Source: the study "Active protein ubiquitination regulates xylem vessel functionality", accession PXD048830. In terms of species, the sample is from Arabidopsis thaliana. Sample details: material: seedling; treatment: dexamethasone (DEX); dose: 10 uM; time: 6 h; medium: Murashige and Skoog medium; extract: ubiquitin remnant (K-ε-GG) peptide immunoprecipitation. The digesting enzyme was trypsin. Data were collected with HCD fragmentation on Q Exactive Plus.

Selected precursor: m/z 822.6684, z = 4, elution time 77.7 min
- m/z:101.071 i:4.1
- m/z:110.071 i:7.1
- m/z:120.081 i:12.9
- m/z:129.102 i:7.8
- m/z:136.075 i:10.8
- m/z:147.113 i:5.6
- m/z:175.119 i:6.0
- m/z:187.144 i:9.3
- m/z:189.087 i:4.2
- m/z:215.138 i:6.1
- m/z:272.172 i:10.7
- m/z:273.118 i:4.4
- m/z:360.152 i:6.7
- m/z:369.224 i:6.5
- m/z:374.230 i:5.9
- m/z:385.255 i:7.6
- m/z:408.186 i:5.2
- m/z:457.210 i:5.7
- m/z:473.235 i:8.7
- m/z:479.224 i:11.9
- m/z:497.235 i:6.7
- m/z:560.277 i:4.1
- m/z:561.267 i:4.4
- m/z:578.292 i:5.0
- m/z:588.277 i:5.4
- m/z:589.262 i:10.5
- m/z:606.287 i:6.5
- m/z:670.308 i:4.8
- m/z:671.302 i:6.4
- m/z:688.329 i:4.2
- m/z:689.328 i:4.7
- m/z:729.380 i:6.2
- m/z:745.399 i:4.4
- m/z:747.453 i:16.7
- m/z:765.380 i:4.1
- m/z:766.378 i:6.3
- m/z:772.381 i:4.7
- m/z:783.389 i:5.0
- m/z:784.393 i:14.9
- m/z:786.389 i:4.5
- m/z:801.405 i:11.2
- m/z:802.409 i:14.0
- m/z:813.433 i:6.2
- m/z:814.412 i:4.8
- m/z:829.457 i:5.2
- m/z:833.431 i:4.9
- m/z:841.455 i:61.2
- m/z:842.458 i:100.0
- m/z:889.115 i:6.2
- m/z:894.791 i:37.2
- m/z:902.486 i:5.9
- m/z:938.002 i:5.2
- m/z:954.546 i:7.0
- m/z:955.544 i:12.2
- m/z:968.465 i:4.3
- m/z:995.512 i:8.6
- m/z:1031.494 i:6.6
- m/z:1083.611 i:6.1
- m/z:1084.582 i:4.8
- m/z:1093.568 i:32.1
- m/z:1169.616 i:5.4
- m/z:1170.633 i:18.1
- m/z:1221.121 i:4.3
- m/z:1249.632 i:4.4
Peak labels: 175.12 y1, 272.17 y2, 369.22 y3, 747.45 y7, 374.23 y7++, 902.49 y15++, 938.00 y16++, 995.51 y17++, 1093.57 y19++, 729.38 y19+++, 1221.12 y22++, 814.41 y22+++, 1249.63 y23++, 833.43 y23+++, 894.79 y25+++, 273.12 b3, 606.29 b6, 1031.49 b11, 1084.58 y19-H2O++, 588.28 b6-H2O, 589.26 b6-NH3, 578.29 a6, 497.24 PSGPSA internal, 101.07 immonium Q, 110.07 immonium H, 120.08 immonium F, 136.08 immonium Y
Peptide: ASNYGLPSGPSAPVDAFSSIDHK(+114.04)QPPLAPPR
Probability correct: 0.90
PTMs: a diglycine remnant of ubiquitin on K23; Formula: C146H223N41O46; Precursor error: +2.3 ppm; Explained intensity: 37%; Cleavages seen: 13 of 30; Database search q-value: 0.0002; Order not shown by the fragments: A1-N3, Y4-L6, P7-S8, P10-S11, P13-V14, F17-Q24, P25-A28
Looks chimeric with: TSGNLSQIPPFDIPR, 2+, precursor 821.43. Ions: 189.09 b2, 360.15 b4, 385.26 y3, 473.24 b5, 688.33 b7, 801.41 b8, 841.46 y7, 954.55 y8